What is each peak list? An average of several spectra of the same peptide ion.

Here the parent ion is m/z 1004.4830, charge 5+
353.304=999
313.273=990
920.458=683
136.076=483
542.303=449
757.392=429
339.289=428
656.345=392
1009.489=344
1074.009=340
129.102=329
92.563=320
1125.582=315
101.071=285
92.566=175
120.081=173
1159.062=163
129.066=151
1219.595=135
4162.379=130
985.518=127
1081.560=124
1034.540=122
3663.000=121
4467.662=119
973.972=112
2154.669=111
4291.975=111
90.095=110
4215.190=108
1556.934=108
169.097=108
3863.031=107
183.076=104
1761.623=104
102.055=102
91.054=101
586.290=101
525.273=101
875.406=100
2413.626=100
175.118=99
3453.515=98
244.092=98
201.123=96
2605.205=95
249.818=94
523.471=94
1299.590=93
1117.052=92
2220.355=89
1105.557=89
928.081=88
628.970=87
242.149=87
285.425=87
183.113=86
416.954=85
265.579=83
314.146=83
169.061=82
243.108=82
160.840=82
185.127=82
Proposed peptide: VKEVVDFC(cam)HRFDVSVEAELGQLGGQEDDVQVNEADALYTNPAQAR
Posterior probability: 0.60
Ions assigned: Imm-Q (101.071), Imm-E (102.055), Imm-F (120.081), Imm-Y (136.076), y1 (175.118), internal-GGQ (243.108), y5-NH3 (525.273), y5 (542.303), y6 (656.345), y7 (757.392), y8 (920.458), b16^2+ (973.972), b17^2+ (1009.489), b18^2+ (1074.009), b20^2+ (1159.062), y11 (1219.595), b44-H2O^2+ (2413.626)

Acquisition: Organism(s): Escherichia coli. Ion dissociation was performed by HCD.